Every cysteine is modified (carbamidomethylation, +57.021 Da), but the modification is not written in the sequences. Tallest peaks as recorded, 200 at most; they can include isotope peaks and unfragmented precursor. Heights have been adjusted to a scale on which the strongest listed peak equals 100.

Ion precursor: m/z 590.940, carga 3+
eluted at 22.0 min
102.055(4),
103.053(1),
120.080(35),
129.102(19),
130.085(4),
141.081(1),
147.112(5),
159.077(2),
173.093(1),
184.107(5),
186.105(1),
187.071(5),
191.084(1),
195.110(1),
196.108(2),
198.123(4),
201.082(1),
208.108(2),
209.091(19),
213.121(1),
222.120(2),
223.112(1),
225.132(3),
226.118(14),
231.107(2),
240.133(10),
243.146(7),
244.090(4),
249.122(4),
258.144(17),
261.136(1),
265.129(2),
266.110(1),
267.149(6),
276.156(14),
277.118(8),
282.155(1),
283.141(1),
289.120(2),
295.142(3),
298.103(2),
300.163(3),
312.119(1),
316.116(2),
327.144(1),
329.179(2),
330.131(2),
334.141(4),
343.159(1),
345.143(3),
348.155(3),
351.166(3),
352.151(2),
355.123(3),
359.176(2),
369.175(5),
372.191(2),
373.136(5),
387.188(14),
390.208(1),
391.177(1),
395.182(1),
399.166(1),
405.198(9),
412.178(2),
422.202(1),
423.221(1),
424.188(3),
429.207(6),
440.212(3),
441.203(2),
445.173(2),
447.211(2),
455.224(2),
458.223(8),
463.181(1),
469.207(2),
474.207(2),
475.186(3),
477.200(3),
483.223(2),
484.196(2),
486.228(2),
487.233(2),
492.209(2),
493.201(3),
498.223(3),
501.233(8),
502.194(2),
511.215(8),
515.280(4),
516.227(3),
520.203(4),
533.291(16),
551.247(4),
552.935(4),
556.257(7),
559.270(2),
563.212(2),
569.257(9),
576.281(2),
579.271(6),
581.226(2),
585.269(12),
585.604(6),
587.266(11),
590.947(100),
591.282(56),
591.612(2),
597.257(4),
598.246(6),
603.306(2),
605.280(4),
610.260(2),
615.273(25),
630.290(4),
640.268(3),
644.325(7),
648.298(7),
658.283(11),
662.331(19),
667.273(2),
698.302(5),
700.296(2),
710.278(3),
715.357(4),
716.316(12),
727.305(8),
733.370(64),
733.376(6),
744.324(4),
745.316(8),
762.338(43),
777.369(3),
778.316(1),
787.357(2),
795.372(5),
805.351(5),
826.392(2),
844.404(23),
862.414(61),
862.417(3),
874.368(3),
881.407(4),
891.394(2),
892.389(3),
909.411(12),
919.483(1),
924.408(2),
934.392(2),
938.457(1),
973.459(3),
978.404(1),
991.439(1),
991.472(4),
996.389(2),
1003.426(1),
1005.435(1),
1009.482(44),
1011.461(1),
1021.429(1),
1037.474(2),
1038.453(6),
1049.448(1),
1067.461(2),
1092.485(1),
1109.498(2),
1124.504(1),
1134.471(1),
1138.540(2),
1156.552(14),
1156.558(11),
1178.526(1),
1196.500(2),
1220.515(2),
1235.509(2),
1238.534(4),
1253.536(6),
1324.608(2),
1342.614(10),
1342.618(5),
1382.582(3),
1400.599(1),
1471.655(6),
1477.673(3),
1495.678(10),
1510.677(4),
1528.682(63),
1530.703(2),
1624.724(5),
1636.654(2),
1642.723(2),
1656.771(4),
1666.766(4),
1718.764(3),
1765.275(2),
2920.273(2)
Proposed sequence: NKGEGEFFEAEKEEK (almost certain)
Calculated monoisotopic mass: 1769.8108 Da
Bond coverage: 14 of 14
Neutral mass: 1769.798 Da
Peak assignments: 102.06 is immonium E, 120.08 is immonium F, 129.10 is y1-H2O+, 130.09 is y1-NH3+, 147.11 is y1+, 159.08 is int GE-CO, 187.07 is int GE, 225.13 is b2-H2O+, 226.12 is b2-NH3+, 243.15 is b2+, 244.09 is int GEG, 249.12 is int EF-CO, 258.14 is y2-H2O+, 267.15 is y4++, 276.16 is y2+, 277.12 is int EF, 282.16 is b3-H2O+, 283.14 is b3-NH3+, 295.14 is int FF, 298.10 is int EGE-H2O, 300.16 is b3+, 312.12 is int EAE-H2O, 316.12 is int EGE, 329.18 is int AEK, 330.13 is int EAE, 334.14 is int GEF, 348.16 is int FEA, 373.14 is int GEGE, 387.19 is y3-H2O+, 405.20 is y3+, 412.18 is b4-NH3+, 424.19 is int EFF, 429.21 is b4+, 458.22 is int EAEK, 463.18 is int EGEF, 469.21 is b5-NH3+, 477.20 is int FEAE, 486.23 is b5+, 511.22 is b9-NH3++, 515.28 is y4-H2O+, 516.23 is int EKEE, 533.29 is y4+, 585.27 is prec-NH3+++, 585.60 is prec-NH3+++ iso1, 590.95 is prec+++, 591.28 is prec+++ iso1, 591.61 is prec+++ iso2, 597.26 is b6-H2O+, 598.25 is b6-NH3+, 615.27 is b6+, 644.33 is y5-H2O+, 662.33 is y5+, 715.36 is y6-H2O+, 733.37 is y6+, 744.32 is b7-H2O+, 745.32 is b7-NH3+, 762.34 is b7+, 844.40 is y7-H2O+, 862.41 is y7+, 891.39 is b8-H2O+, 892.39 is b8-NH3+, 909.41 is b8+, 991.47 is y8-H2O+, 1009.48 is y8+, 1021.43 is b9-NH3+, 1038.45 is b9+, 1109.50 is b10+, 1138.54 is y9-H2O+, 1156.55 is y9+, 1220.52 is b11-H2O+, 1238.53 is b11+, 1324.61 is y11-H2O+, 1342.62 is y11+, 1471.66 is y12+, 1477.67 is b13-H2O+, 1495.68 is b13+, 1510.68 is y13-H2O+, 1528.68 is y13+, 1624.72 is b14+, 1656.77 is y14+

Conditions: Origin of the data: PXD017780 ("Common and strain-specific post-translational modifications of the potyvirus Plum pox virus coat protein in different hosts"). The sample: material: purified virions; extract: phosphopeptide enrichment (IMAC). The protease here was trypsin. The mass spectrometer was TripleTOF 5600.